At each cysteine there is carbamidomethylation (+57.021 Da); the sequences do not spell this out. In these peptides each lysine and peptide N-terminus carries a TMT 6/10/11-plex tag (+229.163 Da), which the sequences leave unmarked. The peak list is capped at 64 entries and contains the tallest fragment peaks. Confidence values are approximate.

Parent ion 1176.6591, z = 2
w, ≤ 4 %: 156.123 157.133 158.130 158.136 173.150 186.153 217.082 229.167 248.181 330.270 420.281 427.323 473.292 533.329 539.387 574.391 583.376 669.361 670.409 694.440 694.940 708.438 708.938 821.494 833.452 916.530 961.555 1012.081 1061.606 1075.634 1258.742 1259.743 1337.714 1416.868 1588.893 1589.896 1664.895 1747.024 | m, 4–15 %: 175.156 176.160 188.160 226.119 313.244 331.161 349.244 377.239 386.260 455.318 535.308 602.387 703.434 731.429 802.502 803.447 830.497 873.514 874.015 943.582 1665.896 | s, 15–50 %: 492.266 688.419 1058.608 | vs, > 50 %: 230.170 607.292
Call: FDDPKFEVIDKPQS (firm, 99%)
Modifications: only the fixed ones | Precursor mass error: +2.3 ppm | Explained intensity: 66% | Cleavages seen: 9 of 13 | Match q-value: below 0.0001 | From protein: ATP synthase peripheral stalk subunit F6, mitochondrial (Atp5pf, P97450) | Precursor neutral mass: 2351.304 Da | Order not fixed by the main ion series: P4-K5, F6-E7, P12-S14
Peak labels: 230.17 is cleaved tag, 607.29 is b_3, 688.42 is y_4, 492.27 is b_2, 731.43 is int(PKFE), 874.02 is y_11++ isotope, 830.50 is int(PKFEV), 873.51 is y_11++, 943.58 is int(PKFEVI), 331.16 is y_3, 377.24 is b_1, 1665.90 is b_10 isotope, 349.24 is a_1, 602.39 is int(PKF), 803.45 is y_5, 1337.71 is b_7, 1664.90 is b_10, 669.36 is b_7++, 583.38 is int(KPQ), 670.41 is y_4-H2O, 1061.61 is b_5, 916.53 is y_6, 217.08 is y_2-NH3

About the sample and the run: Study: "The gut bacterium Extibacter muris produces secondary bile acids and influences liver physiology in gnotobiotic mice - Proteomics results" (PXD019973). Sampled organism(s): Mus musculus. Sample conditions: material: liver. The protease here was trypsin. The mass spectrometer was Q Exactive HF.